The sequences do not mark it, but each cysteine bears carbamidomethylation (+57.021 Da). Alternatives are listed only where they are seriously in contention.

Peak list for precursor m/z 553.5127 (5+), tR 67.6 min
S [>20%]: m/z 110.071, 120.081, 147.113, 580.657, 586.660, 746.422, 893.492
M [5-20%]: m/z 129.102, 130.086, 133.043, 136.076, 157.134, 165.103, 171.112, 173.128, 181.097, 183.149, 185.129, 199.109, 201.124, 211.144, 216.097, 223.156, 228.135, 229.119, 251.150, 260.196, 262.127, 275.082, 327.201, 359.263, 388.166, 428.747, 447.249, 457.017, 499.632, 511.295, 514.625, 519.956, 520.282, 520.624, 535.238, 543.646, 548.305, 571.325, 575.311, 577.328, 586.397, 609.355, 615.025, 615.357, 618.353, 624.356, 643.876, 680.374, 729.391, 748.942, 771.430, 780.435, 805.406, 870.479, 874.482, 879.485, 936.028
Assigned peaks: Imm-H at 110.071; Imm-F at 120.081; y1-18 at 129.102; y1-17 at 130.086; Imm-C(cam) at 133.043; y1 at 147.113; internal PT-28 at 171.112; internal IS-28 at 173.128; internal PT-18 at 181.097; internal PL-28 at 183.149; internal PT at 199.109; internal IS at 201.124; internal PL at 211.144; a2 at 223.156; internal NI at 228.135; b2 at 251.150; y2 at 260.196; internal CN at 275.082; internal NIV at 327.201; y3 at 359.263; internal CNI at 388.166; y7^2 at 447.249; b14^3 at 520.624; b10^2 at 575.311; y5 at 586.397; b16^3 at 586.660; b17^3 at 624.356; b12^2 at 680.374; y6-17 at 729.391; y6 at 746.422; b14-18^2 at 771.430; b14^2 at 780.435; b16-18^2 at 870.479; b16^2 at 879.485; y7 at 893.492; b17^2 at 936.028
Rank 1: HISLRNEGNKPLSLPTIFCNIVLK
Confidence in the match: 0.90
Modifications: only the fixed ones
Chemical formula: C124H207N35O34S
Intensity explained: 69%
Backbone bonds with an ion: 11 of 23
Observed mass: 2762.527 Da

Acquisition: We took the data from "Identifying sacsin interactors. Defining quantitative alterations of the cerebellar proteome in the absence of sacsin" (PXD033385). Species listed for the study: Homo sapiens and Mus musculus. Recorded for this sample: strain: C57BL/6; material: cerebellum; genotype: wild type; extract: whole tissue lysate (8 M urea); method: Orbitrap Exploris 480. Enzyme: trypsin. Acquired with HCD fragmentation.